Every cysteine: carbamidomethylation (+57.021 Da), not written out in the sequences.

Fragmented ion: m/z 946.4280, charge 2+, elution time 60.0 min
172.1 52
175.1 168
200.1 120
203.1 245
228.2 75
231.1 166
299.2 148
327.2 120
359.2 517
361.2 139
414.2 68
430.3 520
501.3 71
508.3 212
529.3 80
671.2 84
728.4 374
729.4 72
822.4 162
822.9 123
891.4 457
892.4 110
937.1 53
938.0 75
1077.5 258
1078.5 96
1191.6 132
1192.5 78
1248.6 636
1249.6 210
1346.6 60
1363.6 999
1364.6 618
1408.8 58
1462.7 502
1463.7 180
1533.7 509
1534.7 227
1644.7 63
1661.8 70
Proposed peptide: MVQAVDGNWYGYFADR [very strong]
Modifications: none
Elemental formula: C86H118N22O25S
Precursor error: +2.9 ppm
Explained intensity: 90%
Bonds covered: 13 of 15
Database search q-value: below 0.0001
Ions assigned: 175.1 -> y1, 203.1 -> a2, 231.1 -> b2, 359.2 -> b3, 361.2 -> y3, 430.3 -> b4, 501.3 -> a5, 508.3 -> y4, 529.3 -> b5, 671.2 -> y5, 728.4 -> y6, 729.4 -> y6 13C, 822.4 -> y14-H2O++, 891.4 -> y7, 892.4 -> y7 13C, 1077.5 -> y8, 1078.5 -> y8 13C, 1191.6 -> y9, 1192.5 -> y9 13C, 1248.6 -> y10, 1249.6 -> y10 13C, 1346.6 -> y11-NH3, 1363.6 -> y11, 1364.6 -> y11 13C, 1462.7 -> y12, 1463.7 -> y12 13C, 1533.7 -> y13, 1534.7 -> y13 13C, 1644.7 -> y14-NH3, 1661.8 -> y14

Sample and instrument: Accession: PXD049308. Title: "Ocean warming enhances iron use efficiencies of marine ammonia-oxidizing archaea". Sample origin: Nitrosopumilus maritimus SCM1. The study asks how growth temperature and iron availability interact to shape iron requirements and iron use efficiency in the marine ammonia-oxidizing archaeon Nitrosopumilus maritimus SCM1. Cultures were grown at 23, 27 and 32 °C under low-iron (250 nM) and high-iron (1.25 µM) conditions, and whole-cell proteomes were compared. Conditions of this sample: strain: SCM1; material: whole cells; medium: trace metal clean medium with 1 mM ammonia. Enzymatic digestion was performed using trypsin. Spectra from Orbitrap Fusion. The fragment scans are low resolution (about ±0.5 m/z).